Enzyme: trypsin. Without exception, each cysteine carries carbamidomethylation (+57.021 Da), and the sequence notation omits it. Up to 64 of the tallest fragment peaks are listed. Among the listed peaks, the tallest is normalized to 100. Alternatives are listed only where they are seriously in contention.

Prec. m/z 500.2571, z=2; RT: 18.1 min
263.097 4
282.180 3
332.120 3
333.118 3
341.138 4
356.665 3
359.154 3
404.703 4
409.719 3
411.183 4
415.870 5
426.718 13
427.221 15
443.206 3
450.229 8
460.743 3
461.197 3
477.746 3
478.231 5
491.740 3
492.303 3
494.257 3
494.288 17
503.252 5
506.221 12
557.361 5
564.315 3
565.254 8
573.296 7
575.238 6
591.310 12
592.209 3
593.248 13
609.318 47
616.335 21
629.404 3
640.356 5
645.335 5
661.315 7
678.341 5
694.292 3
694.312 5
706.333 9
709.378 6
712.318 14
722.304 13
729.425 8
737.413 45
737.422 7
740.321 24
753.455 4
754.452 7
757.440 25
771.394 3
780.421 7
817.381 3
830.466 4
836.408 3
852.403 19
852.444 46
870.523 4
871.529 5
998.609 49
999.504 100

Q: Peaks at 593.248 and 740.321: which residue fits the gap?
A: The observed gap, 147.073, agrees with the residue mass of phenylalanine (F), 147.068.

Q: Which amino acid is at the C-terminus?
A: Lysine [K].

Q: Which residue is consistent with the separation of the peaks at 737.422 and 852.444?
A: The residue mass of aspartate (D) is 115.027, which matches the gap of 115.022.

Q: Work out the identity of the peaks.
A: y4 (494.288) | y5 (609.318) | y6 (737.422) | y7 (852.444) | y7 2+ (426.718) | b2 (263.097) | b4 (506.221) | b5 (593.248) | b6 (740.321) | y5-H2O (591.310) | b5-H2O (575.238) | b6-H2O (722.304) | a5 (565.254) | precursor-NH3 2+ (491.740) | precursor (999.504) | DKD internal (359.154)

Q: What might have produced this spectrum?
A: FDKDSFIK - 0.99

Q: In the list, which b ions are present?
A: b2, b4, b5 and b6.

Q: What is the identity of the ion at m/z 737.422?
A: mz=737.422; ion=y6; description=the last 6 residues (KDSFIK), charge 1+

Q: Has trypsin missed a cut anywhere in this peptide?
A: missed=1; after K3.